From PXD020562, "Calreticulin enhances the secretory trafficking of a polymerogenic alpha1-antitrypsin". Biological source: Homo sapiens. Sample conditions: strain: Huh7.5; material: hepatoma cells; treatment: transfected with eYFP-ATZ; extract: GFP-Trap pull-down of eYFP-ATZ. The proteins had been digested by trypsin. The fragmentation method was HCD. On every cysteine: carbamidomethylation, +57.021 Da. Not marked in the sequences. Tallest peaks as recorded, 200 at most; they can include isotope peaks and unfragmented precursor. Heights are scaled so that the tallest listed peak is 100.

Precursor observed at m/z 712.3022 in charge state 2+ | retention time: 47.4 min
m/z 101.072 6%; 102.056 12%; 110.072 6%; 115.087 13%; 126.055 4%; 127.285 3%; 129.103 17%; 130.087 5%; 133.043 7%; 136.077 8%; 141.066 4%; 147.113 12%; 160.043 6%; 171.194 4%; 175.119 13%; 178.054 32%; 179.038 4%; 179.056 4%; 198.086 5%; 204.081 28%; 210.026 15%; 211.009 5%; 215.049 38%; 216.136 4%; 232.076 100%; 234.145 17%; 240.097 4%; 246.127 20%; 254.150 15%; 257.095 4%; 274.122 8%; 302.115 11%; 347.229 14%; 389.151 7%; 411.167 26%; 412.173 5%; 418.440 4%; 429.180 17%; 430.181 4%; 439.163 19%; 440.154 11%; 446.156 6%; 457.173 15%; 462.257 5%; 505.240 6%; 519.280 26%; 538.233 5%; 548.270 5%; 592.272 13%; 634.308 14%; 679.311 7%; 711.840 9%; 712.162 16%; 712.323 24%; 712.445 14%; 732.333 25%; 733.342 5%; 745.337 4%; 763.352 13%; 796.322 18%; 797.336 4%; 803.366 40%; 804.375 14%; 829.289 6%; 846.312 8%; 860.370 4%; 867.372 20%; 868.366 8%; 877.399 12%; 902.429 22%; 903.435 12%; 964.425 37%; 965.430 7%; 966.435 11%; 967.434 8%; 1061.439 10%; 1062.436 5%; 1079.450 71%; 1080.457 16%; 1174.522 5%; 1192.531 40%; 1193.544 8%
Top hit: ACIDSNEDGDLSK
Confidence in the match: 0.99
Modified residues: only the fixed ones
Elemental formula: C55H90N16O26S
From protein: Tripeptidyl-peptidase 2 (TPP2, P29144)
Species: Homo sapiens
Precursor neutral mass: 1422.590 Da
Stretches of unproven order: A1-C2
Assignments:
147.11 → y1
234.15 → y2
347.23 → y3
462.26 → y4
519.28 → y5
634.31 → y6
763.35 → y7
877.40 → y8
964.43 → y9
1079.45 → y10
1192.53 → y11
232.08 → b2
129.10 → y1-H2O
130.09 → y1-NH3
216.14 → y2-H2O
745.34 → y7-H2O
860.37 → y8-NH3
1061.44 → y10-H2O
1174.52 → y11-H2O
204.08 → a2
246.13 → CI-CO internal
274.12 → CI internal
389.15 → CID internal
446.16 → DSNE internal
102.06 → E immonium
133.04 → C(cam) immonium
965.43 → y9 M+1
1062.44 → y10-H2O M+1
1080.46 → y10 M+1
1193.54 → y11 M+1